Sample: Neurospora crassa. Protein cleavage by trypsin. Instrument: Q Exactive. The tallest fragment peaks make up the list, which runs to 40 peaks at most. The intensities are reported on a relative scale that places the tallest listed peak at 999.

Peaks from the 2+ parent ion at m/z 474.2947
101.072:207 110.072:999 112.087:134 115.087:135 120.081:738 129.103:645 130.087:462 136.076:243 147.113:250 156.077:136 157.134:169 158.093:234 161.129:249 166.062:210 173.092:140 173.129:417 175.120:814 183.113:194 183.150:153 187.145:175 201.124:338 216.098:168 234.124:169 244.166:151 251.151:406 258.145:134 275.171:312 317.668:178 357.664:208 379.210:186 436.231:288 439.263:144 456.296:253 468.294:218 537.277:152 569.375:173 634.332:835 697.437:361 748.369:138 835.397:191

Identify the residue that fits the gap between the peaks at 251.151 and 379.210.
The gap amounts to 128.059; the matching residue is glutamine (Q) at residue mass 128.059.

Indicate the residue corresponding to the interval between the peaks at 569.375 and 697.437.
A residue mass of 128.059, that of glutamine (Q), matches the observed gap of 128.062.

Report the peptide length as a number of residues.
Residues: 8.

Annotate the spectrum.
101.072: immonium Q
110.072: immonium H
112.087: immonium R-NH3
158.093: y1-NH3+
175.120: y1+
251.151: b2+
379.210: b3+
439.263: y4-NH3+
456.296: y4+
569.375: y5+
697.437: y6+

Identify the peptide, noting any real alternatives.
1. LHQLPLAR	0.98

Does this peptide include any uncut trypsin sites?
Zero.

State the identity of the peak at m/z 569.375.
That's y5+ at m/z 569.375, in other words the last 5 residues (LPLAR), charge 1+.

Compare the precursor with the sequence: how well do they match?
The calculated m/z is 474.2929, so the error is +3.8 ppm.